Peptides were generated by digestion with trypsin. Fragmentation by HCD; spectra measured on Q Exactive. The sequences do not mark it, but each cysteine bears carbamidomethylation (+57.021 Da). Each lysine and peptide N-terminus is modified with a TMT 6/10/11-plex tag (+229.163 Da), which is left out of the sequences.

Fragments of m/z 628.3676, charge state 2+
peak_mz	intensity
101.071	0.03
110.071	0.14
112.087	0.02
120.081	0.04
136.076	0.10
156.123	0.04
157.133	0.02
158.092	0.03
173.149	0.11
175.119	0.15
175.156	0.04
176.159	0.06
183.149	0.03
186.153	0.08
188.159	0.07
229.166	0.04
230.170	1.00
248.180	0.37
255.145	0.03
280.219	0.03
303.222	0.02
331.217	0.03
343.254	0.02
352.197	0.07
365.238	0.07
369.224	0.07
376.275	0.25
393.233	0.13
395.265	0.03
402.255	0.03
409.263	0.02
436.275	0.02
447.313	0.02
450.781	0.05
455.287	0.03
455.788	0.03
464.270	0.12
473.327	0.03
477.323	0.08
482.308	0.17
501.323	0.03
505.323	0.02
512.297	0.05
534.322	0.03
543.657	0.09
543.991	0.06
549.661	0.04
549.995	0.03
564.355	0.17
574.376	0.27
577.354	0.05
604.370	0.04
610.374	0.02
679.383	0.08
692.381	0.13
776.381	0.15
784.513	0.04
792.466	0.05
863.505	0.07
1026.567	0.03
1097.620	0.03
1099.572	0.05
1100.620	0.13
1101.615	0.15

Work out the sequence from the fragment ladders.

The precursor is at m/z 628.3676, its charge is 2+, and its neutral mass is 1254.721 Da.

y ladder (C-terminus first), start = water + proton (19.018):
y1 376.275: +357.257 = K(+229.16)
y2 477.323: +101.048 = T
y3 564.355: +87.032 = S
y4 679.383: +115.028 = D
y5 792.466: +113.083 = L/I
y6 863.505: +71.039 = A
Spacing between the final y ion and MH+: 392.22 = Y with the terminal +229.16

The b series is read from the N-terminus and starts from a proton (1.007):
b1 393.233: +392.226 = Y with the terminal +229.16
b2 464.270: +71.037 = A
b3 577.354: +113.084 = L/I
b4 692.381: +115.027 = D
Last b -> MH+ - H2O (whole peptide): 545.34 = a gap, left open

The sequence assigned to this spectrum is YAIDSTK, and its computed mass is 1254.723 Da. Note that the steps do not separate L from I.

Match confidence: confident, 99%
Ions assigned: 136.076 (Imm-Y) | 230.170 (tag ion) | 365.238 (a1+) | 376.275 (y1+) | 393.233 (b1+) | 436.275 (a2+) | 464.270 (b2+) | 477.323 (y2+) | 564.355 (y3+) | 577.354 (b3+) | 679.383 (y4+) | 692.381 (b4+) | 792.466 (y5+) | 863.505 (y6+)
Likely interfering peptide: TAVCDIPPR, 2+, precursor 629.34. Ions: 175.119 (y1+) | 369.224 (y3+) | 402.255 (b2+) | 482.308 (y4+) | 501.323 (b3+) | 776.381 (b5+)